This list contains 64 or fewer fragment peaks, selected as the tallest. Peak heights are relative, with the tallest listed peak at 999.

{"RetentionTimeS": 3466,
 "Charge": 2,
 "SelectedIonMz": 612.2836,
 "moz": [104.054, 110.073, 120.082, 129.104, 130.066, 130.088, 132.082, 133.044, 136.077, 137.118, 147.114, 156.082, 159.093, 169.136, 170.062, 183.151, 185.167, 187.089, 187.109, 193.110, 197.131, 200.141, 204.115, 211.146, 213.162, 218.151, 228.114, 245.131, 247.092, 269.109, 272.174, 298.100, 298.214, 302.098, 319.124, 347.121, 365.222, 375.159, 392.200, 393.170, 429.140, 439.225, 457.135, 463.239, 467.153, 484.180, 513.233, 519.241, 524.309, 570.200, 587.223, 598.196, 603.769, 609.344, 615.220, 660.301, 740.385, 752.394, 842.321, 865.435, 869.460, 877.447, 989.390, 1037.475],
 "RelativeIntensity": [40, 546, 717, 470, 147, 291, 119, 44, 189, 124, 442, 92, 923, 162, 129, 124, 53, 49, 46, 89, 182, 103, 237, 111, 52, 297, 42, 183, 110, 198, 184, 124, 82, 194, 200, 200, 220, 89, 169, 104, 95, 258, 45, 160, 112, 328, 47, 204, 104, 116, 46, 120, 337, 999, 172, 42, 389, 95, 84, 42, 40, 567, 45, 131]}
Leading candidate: WC[+57.0215]HMPFFAK (0.99)
Mods: carbamidomethylation on C2; Share of listed intensity explained: 71%; Bond coverage: 7 of 8; Protein: RNA polymerase-associated protein RTF1 homolog (RTF1, Q92541); Position in protein: 372-380
Identified fragments:
- imm. M, 104.054
- imm. H, 110.073
- imm. F, 120.082
- y1-H2O+, 129.104
- y1-NH3+, 130.088
- imm. C(cam), 133.044
- y1+, 147.114
- imm. W, 159.093
- y2-H2O+, 200.141
- y2+, 218.151
- internal PF, 245.131
- internal HM, 269.109
- internal C[+57.0215]H, 298.100
- a2+, 319.124
- b2+, 347.121
- y3+, 365.222
- internal PFF, 392.200
- internal C[+57.0215]HM, 429.140
- y7++, 439.225
- internal PFFA, 463.239
- b3+, 484.180
- internal HMPF, 513.233
- y8++, 519.241
- a4+, 587.223
- prec-NH3++, 603.769
- y5+, 609.344
- b4+, 615.220
- y6+, 740.385
- y7+, 877.447
- y8+, 1037.475

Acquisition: Taxonomy: Homo sapiens. Cleavage enzyme: trypsin. The fragmentation method was HCD.